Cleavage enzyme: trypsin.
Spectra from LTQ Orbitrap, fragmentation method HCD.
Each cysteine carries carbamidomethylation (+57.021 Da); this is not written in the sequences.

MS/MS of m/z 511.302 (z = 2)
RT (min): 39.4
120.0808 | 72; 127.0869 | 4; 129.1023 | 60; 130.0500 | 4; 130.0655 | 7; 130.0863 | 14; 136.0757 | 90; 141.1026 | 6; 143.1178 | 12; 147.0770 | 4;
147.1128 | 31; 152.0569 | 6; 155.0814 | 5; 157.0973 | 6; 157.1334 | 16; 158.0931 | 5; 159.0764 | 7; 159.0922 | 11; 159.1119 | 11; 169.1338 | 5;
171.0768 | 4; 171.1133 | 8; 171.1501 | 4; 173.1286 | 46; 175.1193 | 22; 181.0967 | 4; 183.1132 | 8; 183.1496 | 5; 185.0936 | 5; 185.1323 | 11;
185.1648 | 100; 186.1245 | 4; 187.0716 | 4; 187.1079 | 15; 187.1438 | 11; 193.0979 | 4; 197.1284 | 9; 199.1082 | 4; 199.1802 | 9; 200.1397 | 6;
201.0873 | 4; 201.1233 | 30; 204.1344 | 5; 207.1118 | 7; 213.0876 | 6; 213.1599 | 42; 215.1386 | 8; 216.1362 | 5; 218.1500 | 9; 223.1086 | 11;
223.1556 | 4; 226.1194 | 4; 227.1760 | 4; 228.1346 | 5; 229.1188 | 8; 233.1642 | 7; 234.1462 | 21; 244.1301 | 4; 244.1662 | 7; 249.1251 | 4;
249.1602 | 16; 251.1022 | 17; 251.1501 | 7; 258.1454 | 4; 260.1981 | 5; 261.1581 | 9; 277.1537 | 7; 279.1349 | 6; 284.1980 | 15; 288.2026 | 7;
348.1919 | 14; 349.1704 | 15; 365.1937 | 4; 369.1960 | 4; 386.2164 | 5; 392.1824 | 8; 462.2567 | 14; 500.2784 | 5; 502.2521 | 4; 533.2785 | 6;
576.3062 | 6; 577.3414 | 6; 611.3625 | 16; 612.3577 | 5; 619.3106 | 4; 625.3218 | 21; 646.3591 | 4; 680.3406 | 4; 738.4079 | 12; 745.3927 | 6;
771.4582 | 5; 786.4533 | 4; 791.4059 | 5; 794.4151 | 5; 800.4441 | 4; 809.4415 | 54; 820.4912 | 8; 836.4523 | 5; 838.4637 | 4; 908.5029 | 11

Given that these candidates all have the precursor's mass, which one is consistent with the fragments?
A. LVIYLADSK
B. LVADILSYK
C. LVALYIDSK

Answer: C

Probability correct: 0.99
Interpreted peaks: 185.1648: a_2+, 136.0757: imm. Y, 129.1023: y_1-H2O+, 809.4415: y_7+, 213.1599: b_2+, 147.1128: y_1+, 625.3218: y_5+, 234.1462: y_2+, 284.1980: b_3+, 349.1704: y_3+, 462.2567: y_4+, 130.0863: y_1-NH3+, 348.1919: int ALY, 738.4079: y_6+, 908.5029: y_8+, 392.1824: int YID, 216.1362: y_2-H2O+